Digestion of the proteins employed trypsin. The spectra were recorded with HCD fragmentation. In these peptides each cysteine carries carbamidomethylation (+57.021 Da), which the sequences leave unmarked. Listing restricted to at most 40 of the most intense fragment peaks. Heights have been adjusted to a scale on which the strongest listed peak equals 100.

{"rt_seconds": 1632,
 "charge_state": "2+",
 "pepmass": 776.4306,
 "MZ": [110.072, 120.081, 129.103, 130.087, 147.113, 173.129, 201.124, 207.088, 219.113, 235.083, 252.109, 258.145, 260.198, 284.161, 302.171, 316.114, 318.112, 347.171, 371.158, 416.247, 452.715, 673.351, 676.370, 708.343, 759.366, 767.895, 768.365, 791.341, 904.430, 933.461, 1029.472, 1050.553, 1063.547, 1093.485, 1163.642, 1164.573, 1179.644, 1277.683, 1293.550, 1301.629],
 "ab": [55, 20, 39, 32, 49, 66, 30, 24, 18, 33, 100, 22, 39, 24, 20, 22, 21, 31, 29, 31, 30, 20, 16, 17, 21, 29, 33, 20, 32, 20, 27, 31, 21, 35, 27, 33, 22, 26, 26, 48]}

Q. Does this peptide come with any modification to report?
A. None to report.

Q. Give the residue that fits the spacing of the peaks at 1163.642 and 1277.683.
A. Peak-to-peak difference 114.041; matches asparagine (N), residue mass 114.043.

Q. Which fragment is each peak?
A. y1 = 147.11, y10 = 1179.64, y12^2 = 676.37, b2 = 201.12, b3 = 302.17, b10 = 1050.55, b11 = 1163.64, b12 = 1277.68, y1-18 = 129.10, y1-17 = 130.09, y2-17 = 258.15, b3-18 = 284.16, a2 = 173.13

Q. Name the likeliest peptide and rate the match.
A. SITAPRPPTELNQK
Estimated probability: 99%

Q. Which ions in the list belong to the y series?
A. y1, y10 and y12.